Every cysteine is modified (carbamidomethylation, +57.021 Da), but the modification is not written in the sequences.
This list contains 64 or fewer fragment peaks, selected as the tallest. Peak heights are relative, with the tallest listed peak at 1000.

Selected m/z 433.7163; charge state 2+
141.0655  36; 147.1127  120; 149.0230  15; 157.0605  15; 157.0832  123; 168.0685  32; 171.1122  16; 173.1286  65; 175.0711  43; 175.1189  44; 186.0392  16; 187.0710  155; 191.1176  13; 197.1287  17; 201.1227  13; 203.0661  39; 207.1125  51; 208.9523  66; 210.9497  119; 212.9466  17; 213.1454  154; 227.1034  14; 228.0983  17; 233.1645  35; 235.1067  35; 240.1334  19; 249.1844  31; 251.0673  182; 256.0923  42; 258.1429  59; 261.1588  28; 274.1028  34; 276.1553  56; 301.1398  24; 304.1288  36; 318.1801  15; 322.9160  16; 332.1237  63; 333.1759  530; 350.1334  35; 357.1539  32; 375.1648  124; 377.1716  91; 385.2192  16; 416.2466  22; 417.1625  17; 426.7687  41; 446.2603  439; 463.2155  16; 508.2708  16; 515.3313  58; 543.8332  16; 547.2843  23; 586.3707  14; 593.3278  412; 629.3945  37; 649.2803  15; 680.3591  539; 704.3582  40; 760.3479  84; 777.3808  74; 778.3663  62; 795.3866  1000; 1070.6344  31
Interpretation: AS[+27.9949]SFLGEK
Confidence in the match: 0.90
Next best: none in contention
Modified residues: formylation on S2 | Molecular formula: C38H59N9O14 | Monoisotopic mass: 865.4181 Da | Cleavages seen: 7 of 7 | Protein match: Complement C4-B (C4B, P0C0L5) | Protein positions: 1175-1182 | Precursor neutral mass: 865.418 Da | Order not shown by the fragments: none
Marked peaks: y1 (147.11); int LG (171.11); int S[+27.9949]S-CO (175.07); b2 (187.07); int S[+27.9949]S (203.07); int SF-CO (207.11); int FL-CO (233.16); int SF (235.11); b3-H2O (256.09); y2-H2O (258.14); int FL (261.16); b3 (274.10); y2 (276.16); int FLG (318.18); int S[+27.9949]SF-H2O (332.12); y3 (333.18); int S[+27.9949]SF (350.13); y4 (446.26); int S[+27.9949]SFL (463.22); y5 (593.33); y6 (680.36); y7-H2O (777.38); y7-NH3 (778.37); y7 (795.39)

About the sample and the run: Organism: Homo sapiens. Recorded for this sample: material: kidney glomeruli (laser-microdissected, FFPE biopsy); clinical group: membranous nephropathy. The digesting enzyme was trypsin. The spectra were recorded on Q Exactive.